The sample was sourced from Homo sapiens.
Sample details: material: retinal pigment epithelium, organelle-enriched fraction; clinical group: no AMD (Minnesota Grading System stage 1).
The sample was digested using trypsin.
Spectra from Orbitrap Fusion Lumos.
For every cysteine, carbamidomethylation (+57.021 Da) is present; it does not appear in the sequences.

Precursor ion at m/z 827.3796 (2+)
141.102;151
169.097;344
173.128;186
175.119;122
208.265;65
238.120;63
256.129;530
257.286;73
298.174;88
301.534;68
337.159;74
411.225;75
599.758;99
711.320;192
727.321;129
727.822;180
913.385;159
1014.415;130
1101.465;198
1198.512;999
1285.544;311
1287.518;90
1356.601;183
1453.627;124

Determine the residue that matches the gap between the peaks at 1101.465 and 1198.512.
Measured gap 97.047 versus residue mass 97.053: a match to proline (P).

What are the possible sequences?
SLPASPSTSDFCQTR
Assignment confidence: confident, 99%

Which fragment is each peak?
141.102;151 [int. PA-CO]
169.097;344 [int. PA]
173.128;186 [a2]
175.119;122 [y1]
208.265;65 [none]
238.120;63 [int. PAS-H2O]
256.129;530 [int. PAS]
257.286;73 [none]
298.174;88 [b3]
301.534;68 [none]
337.159;74 [none]
411.225;75 [none]
599.758;99 [y10²⁺]
711.320;192 [y5]
727.321;129 [y13²⁺]
727.822;180 [y13²⁺+i]
913.385;159 [y7]
1014.415;130 [y8]
1101.465;198 [y9]
1198.512;999 [y10]
1285.544;311 [y11]
1287.518;90 [none]
1356.601;183 [y12]
1453.627;124 [y13]